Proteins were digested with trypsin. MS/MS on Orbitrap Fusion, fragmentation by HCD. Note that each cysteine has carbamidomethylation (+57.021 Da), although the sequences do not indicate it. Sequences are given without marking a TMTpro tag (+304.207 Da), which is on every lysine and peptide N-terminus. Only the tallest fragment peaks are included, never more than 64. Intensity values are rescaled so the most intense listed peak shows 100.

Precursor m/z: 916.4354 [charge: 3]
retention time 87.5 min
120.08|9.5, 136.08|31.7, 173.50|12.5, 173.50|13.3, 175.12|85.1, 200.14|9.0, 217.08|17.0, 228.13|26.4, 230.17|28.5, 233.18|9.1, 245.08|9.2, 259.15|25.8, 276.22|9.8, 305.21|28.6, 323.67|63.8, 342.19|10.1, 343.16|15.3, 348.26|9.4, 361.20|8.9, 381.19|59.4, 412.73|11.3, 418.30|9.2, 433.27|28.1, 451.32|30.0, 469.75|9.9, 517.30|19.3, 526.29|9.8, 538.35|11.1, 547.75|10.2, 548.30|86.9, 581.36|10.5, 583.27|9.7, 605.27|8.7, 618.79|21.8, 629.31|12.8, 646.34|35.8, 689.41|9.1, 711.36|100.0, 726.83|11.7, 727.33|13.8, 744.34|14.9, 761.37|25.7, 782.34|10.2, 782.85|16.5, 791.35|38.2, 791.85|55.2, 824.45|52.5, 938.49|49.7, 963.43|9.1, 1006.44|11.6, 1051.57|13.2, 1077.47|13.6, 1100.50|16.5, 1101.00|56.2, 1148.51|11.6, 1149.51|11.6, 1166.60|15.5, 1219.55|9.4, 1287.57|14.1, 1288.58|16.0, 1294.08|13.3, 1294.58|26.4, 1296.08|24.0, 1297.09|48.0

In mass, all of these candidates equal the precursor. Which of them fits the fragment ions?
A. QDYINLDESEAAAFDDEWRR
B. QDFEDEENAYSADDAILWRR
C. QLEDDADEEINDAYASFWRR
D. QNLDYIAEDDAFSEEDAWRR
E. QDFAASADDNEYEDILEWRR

Option: A; peptide: QDYINLDESEAAAFDDEWRR.

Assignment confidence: 99%
Fragment assignments: {"175.12": "y1 +R", "517.30": "y3 +WR", "259.15": "y3²⁺", "646.34": "y4 +E", "323.67": "y4²⁺", "761.37": "y5 +D", "381.19": "y5²⁺", "547.75": "y8²⁺ +AFD", "583.27": "y9²⁺ +A", "618.79": "y10²⁺ +A", "726.83": "y12²⁺ +SE", "791.35": "y13²⁺ +E", "1100.50": "y18²⁺", "433.27": "b1 +Q", "548.30": "b2 +D", "711.36": "b3 +Y", "824.45": "b4 +I", "938.49": "b5 +N", "1051.57": "b6 +L", "1166.60": "b7 +D", "629.31": "y4-NH3", "744.34": "y5-NH3", "1006.44": "y7-NH3", "1077.47": "y8-NH3", "1148.51": "y9-NH3", "1219.55": "y10-NH3", "782.34": "y13-H2O²⁺", "200.14": "internal-IN-CO", "217.08": "internal-ES", "228.13": "internal-IN", "245.08": "internal-DE", "343.16": "internal-NLD", "120.08": "Imm-F", "136.08": "Imm-Y", "305.21": "tag ion", "727.33": "y12²⁺+i", "782.85": "y13-H2O²⁺+i", "791.85": "y13²⁺+i", "1149.51": "y9-NH3+i"}